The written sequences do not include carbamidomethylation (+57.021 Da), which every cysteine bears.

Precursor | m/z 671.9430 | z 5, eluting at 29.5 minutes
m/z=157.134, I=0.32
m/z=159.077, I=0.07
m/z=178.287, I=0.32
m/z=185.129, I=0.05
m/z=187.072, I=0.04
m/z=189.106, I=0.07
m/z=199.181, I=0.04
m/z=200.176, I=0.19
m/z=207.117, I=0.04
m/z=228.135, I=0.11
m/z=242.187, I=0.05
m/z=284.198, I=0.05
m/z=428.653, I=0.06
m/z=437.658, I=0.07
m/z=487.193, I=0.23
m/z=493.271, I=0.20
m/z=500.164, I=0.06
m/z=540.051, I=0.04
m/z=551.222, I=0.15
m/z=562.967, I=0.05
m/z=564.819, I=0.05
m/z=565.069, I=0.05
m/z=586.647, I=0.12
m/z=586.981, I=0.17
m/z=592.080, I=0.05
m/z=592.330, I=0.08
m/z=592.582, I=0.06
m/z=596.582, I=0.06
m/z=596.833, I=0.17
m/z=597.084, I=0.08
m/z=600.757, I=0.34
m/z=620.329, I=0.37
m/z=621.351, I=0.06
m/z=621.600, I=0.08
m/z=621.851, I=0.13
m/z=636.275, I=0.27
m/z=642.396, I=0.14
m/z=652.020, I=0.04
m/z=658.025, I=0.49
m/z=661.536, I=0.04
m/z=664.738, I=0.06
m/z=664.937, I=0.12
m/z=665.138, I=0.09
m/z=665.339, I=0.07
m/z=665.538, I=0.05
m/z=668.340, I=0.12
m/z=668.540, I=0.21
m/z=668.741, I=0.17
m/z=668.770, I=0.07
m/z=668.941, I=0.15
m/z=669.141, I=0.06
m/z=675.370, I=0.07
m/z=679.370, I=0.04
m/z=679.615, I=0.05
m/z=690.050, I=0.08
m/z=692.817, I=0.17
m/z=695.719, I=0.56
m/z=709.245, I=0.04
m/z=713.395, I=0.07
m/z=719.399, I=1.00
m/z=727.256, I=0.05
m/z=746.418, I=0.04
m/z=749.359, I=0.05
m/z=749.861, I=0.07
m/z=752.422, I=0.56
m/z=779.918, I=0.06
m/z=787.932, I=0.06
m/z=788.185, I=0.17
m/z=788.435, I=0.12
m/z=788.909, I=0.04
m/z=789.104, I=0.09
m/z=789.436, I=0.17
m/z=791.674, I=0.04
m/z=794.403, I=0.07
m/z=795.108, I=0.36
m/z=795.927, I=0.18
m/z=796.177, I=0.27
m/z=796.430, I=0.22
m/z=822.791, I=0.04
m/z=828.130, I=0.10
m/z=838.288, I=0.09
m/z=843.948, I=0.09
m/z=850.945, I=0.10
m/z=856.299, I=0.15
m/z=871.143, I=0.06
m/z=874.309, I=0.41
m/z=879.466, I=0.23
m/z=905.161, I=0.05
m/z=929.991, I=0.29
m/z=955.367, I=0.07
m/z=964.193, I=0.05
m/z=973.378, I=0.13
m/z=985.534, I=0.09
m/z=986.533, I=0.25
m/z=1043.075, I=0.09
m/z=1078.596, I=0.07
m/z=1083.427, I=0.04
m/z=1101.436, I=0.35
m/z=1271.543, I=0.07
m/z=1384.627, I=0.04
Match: DAN[-17.0265]DTGSTEVQVALLTAQINHLQGHFAEHKK (confidence 35%)
Neutral mass: 3354.679 Da
Fragment matches:
157.13	int AL-CO
159.08	a2
185.13	int AL
187.07	b2
228.14	int VQ
284.20	int VAL
500.16	b5
562.97	y14+++
586.65	y15+++
586.98	y15+++ iso1
620.33	y16+++
658.03	y17+++
668.34	p-H2O^5
668.54	p-NH3^5
668.74	p-NH3^5 iso1
668.94	p-NH3^5 iso2
669.14	p-NH3^5 iso3
695.72	y18+++
719.40	y19+++
727.26	b8-H2O
752.42	y20+++
779.92	y13++
795.11	y21+++
828.13	y22+++
843.95	y14++
856.30	b9-H2O
871.14	y23+++
874.31	b9
879.47	y15++
929.99	y16++
955.37	b10-H2O
973.38	b10
986.53	y17++
1043.08	y18++
1078.60	y19++
1083.43	b11-H2O
1101.44	b11
1271.54	b13
1384.63	b14

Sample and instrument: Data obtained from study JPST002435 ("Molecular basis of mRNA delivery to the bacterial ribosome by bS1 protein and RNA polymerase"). The specimen is from Escherichia coli. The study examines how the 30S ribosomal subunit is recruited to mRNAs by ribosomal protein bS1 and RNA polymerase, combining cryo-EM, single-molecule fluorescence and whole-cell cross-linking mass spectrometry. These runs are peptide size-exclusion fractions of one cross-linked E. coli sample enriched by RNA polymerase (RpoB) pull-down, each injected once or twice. Experimental condition: fraction: peptide SEC fraction 6. The protein sample was treated with trypsin for digestion. Measured on Orbitrap Fusion Lumos (HCD).